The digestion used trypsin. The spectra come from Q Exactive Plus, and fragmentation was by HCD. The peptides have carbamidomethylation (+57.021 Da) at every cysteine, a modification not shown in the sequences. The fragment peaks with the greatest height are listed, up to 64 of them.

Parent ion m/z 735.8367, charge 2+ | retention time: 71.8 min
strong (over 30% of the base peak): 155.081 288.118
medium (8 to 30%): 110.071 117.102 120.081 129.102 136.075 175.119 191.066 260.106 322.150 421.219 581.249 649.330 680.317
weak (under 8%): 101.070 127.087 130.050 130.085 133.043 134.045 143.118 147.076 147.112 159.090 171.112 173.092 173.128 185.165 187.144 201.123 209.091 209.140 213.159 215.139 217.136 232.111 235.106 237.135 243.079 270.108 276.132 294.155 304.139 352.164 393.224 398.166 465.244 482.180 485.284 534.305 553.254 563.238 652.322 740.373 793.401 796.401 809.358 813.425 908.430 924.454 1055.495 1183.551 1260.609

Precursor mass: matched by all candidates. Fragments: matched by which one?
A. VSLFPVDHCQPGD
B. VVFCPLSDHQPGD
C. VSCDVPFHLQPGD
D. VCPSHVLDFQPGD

D, sequence VCPSHVLDFQPGD. b and y ion matches: 5 for A, 6 for B, 5 for C and 10 for D.

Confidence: near certain
Ions assigned: 134.045 (y1) | 191.066 (y2) | 288.118 (y3) | 260.106 (b2) | 581.249 (b5) | 680.317 (b6) | 793.401 (b7) | 908.430 (b8) | 1055.495 (b9) | 1183.551 (b10) | 270.108 (y3-H2O) | 398.166 (y4-H2O) | 232.111 (a2) | 553.254 (a5) | 652.322 (a6) | 127.087 (int(PG-CO)) | 155.081 (int(PG)) | 185.165 (int(VL-CO)) | 209.140 (int(HV-CO)) | 213.159 (int(VL)) | 237.135 (int(HV)) | 276.132 (int(FQ)) | 304.139 (int(PSH-H2O)) | 322.150 (int(PSH)) | 421.219 (int(PSHV)) | 465.244 (int(HVLD)) | 482.180 (int(CPSH)) | 534.305 (int(PSHVL)) | 649.330 (int(PSHVLD)) | 101.070 (Q immonium) | 110.071 (H immonium) | 120.081 (F immonium) | 133.043 (C(cam) immonium)